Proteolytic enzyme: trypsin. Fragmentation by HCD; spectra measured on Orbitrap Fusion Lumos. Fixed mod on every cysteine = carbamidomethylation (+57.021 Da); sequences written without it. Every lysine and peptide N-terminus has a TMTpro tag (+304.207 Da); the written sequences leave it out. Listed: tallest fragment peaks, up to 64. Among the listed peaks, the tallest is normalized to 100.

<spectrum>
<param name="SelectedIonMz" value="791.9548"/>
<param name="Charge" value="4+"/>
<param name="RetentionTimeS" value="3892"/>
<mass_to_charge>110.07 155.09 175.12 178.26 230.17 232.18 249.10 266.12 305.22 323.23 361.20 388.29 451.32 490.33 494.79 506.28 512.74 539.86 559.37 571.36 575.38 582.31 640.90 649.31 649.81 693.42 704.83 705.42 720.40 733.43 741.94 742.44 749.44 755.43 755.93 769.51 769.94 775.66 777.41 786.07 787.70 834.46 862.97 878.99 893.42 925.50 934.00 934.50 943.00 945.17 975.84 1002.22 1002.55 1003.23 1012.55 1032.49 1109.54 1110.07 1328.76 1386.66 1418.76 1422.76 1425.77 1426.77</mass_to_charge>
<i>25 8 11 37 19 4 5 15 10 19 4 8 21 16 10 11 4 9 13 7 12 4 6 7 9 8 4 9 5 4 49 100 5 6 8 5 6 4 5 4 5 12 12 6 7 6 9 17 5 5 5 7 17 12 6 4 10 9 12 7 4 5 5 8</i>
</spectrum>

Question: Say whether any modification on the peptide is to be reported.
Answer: No, there is none to report.

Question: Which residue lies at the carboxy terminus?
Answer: It is lysine (K).

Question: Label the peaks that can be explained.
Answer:
451.32	y1+ +K
571.36	y4++ +EEK
749.44	y8++
943.00	y11++ +EEE
490.33	b3++ +KLE
539.86	b4++ +V
575.38	b5++ +A
640.90	b6++ +M
705.42	b7++ +E
769.94	b8++ +E
834.46	b9++ +E
862.97	b10++ +G
1012.55	b13++ +LAD
934.00	y11-H2O++
934.50	y11-NH3++
787.70	precursor-NH3++++
305.22	tag ion

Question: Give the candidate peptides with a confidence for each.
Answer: KLEVAMEEEGLADEEKK (secure, 99%)